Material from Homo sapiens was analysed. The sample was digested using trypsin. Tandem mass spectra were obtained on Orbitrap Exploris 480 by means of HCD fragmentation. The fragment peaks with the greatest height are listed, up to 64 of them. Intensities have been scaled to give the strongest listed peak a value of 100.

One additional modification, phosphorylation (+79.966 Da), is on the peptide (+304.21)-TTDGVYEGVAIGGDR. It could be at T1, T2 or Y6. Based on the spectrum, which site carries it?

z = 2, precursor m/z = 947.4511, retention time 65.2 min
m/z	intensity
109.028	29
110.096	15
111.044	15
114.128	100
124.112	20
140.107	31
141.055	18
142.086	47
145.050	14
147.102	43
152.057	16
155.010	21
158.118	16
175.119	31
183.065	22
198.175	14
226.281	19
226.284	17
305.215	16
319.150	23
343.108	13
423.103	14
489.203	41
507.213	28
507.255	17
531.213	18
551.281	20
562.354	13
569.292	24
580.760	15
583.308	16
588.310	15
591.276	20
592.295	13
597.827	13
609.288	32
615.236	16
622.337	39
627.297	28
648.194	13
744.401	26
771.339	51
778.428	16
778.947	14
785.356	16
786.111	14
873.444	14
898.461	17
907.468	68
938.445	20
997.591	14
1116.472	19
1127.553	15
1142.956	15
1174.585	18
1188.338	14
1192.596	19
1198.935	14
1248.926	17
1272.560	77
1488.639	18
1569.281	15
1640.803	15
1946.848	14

Take b3 at 622.337, y10 at 1116.472 and y12 at 1272.560: this evidence fits Y6 and not T2. For b3 at 622.337, y10 at 1116.472 and y12 at 1272.560, Y6 gives a match and placement on T1 gives none. The modification is on Y6: (+304.21)-TTDGVY(+79.97)EGVAIGGDR.

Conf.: 99%
Assigned peaks:
175.119	y1 +R
588.310	y6
744.401	y8 +GV
873.444	y9 +E
1116.472	y10 +Y(+79.97)
1272.560	y12 +GV
1488.639	y14 +TD
622.337	b3 +(+304.21)-TTD
778.428	b5 +GV
898.461	p-H3PO4^2+
938.445	p-H2O^2+
305.215	intact tag